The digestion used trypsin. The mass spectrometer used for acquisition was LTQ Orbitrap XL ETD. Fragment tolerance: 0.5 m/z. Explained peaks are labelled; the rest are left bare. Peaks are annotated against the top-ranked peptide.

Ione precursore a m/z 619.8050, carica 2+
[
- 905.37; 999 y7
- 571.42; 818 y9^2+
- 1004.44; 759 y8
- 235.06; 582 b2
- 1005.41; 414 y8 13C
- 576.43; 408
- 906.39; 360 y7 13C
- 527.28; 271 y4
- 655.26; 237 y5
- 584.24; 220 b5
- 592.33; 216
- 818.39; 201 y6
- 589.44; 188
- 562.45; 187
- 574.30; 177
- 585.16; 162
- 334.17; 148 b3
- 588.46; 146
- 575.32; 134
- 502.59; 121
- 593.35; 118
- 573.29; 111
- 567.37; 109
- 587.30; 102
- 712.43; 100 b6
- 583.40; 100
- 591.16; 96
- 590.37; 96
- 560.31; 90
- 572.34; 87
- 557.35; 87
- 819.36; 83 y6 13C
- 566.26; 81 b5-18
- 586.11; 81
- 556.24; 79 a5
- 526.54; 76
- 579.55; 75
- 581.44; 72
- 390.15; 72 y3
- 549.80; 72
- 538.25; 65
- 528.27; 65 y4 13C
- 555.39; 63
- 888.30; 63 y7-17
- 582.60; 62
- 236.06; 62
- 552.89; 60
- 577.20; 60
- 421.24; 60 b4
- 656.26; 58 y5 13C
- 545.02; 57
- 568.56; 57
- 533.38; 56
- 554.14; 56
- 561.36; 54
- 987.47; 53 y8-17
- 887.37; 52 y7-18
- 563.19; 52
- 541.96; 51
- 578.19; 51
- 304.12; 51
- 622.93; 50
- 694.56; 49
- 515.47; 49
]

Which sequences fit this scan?
PHVSYQHNTR (confidence 0.99)